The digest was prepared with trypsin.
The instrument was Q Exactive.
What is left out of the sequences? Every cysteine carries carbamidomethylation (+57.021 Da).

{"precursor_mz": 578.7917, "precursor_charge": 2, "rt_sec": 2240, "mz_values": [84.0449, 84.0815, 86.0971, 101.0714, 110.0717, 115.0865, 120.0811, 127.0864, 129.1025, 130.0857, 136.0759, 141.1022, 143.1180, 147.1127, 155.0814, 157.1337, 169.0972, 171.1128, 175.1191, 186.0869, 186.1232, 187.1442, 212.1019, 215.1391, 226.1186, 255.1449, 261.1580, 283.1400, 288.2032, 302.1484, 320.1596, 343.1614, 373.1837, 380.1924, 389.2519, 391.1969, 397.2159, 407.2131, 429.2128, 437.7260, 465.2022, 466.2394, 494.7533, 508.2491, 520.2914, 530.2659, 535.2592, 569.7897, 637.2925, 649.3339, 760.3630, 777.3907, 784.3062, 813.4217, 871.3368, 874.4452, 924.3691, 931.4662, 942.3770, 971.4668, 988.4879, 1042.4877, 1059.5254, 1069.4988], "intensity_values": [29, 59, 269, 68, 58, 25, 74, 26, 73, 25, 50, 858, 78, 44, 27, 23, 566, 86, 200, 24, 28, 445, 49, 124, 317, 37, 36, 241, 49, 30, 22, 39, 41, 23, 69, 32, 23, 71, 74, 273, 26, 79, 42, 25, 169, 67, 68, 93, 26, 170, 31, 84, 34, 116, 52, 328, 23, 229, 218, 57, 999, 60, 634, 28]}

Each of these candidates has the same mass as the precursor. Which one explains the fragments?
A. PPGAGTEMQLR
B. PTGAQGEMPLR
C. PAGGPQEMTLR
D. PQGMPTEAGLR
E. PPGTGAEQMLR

C
In terms of matched b and y ions, the counts are 6 for A, 4 for B, 19 for C, 10 for D and 4 for E.

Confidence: 0.99
Peak labels: 84.04 -> E-H2O immonium, 86.10 -> L/I immonium, 101.07 -> Q immonium, 127.09 -> int GP-CO, 141.10 -> a2, 155.08 -> int GP, 169.10 -> b2, 175.12 -> y1, 186.09 -> int AGG, 187.14 -> int TL-CO, 212.10 -> int GGP, 215.14 -> int TL, 226.12 -> b3, 255.14 -> a4, 283.14 -> b4, 288.20 -> y2, 380.19 -> b5, 389.25 -> y3, 429.21 -> y7-NH3++, 437.73 -> y7++, 466.24 -> y8++, 508.25 -> b6, 520.29 -> y4, 530.27 -> y10++, 569.79 -> p-H2O++, 637.29 -> b7, 649.33 -> y5, 760.36 -> y6-NH3, 777.39 -> y6, 874.45 -> y7, 931.47 -> y8, 971.47 -> y9-NH3, 988.49 -> y9, 1059.53 -> y10